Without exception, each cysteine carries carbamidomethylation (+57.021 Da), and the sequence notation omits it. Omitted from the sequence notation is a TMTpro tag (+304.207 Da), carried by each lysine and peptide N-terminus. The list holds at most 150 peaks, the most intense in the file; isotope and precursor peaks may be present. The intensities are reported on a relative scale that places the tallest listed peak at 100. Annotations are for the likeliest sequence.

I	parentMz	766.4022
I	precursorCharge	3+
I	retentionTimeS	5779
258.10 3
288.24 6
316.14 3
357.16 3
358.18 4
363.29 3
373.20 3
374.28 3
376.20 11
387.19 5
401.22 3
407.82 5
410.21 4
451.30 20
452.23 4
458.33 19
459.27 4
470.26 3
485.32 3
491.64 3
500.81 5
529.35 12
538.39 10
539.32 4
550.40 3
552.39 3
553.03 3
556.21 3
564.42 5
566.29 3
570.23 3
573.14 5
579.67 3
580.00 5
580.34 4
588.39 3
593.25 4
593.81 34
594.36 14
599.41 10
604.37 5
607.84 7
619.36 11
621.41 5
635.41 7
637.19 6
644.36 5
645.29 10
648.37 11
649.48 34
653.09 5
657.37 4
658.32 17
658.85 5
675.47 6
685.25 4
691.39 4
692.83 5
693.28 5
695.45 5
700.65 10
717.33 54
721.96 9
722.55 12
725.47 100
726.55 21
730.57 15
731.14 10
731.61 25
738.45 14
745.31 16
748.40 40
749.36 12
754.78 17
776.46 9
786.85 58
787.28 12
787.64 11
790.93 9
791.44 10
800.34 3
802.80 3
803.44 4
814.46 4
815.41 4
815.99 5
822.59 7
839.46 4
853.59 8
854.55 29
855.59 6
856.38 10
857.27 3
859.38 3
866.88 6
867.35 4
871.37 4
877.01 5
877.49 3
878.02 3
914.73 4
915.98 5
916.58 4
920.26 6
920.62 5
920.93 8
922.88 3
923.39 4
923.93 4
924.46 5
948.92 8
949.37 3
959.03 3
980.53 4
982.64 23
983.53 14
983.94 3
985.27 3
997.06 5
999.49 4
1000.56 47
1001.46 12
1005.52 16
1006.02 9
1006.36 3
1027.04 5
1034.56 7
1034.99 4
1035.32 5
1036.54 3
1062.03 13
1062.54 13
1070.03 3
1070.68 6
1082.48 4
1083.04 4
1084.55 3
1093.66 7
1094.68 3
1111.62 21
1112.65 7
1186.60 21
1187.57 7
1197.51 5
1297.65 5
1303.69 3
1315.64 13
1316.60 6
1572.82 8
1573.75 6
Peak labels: {"288.24": "y_2 +IR", "401.22": "y_3 +L", "458.33": "y_4 +G", "529.35": "y_5 +A", "725.47": "y_7 +PV", "854.55": "y_8 +E", "982.64": "y_9 +Q", "1111.62": "y_10 +E", "649.48": "y_11^2 +W", "790.93": "y_13^2 +PW", "376.20": "b_1 +A", "588.39": "b_3 +PD", "717.33": "b_4 +E", "814.46": "b_5 +P", "1000.56": "b_6 +W", "1186.60": "b_7 +W", "593.81": "b_7^2", "1315.64": "b_8 +E", "658.32": "b_8^2", "722.55": "b_9^2 +Q", "1572.82": "b_10 +E", "786.85": "b_10^2", "1005.52": "b_15^2", "1062.03": "b_16^2 +I", "459.27": "y_4 M+1", "726.55": "y_7 M+1", "983.53": "y_9 M+1", "1001.46": "b_6 M+1", "1112.65": "y_10 M+1", "1187.57": "b_7 M+1", "1316.60": "b_8 M+1", "1573.75": "b_10 M+1"}
Rank 1: APDEPWWEQEPVAGLIR (0.99)
Elemental formula: C100[13C]7H158N24[15N]2O30
Error: +1.5 ppm
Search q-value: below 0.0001
Source protein: Putative serine/threonine protein kinase (KY5_1818, A0A291Q5Q4)
Protein's organism: Streptomyces formicae
Stretches of unproven order: P2-D3, P11-V12

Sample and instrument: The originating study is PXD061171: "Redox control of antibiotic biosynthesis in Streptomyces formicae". Sample origin: Streptomyces formicae. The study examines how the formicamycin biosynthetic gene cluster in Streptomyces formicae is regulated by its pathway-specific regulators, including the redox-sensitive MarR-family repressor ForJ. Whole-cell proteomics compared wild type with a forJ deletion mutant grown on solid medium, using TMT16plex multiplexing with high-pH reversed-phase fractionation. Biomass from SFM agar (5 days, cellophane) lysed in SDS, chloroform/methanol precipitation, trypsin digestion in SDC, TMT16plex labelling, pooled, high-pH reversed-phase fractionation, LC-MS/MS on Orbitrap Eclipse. Cleavage enzyme: trypsin. Fragmentation by CID; spectra measured on Orbitrap Eclipse. Low-resolution MS/MS; allow 0.5 m/z on fragment masses.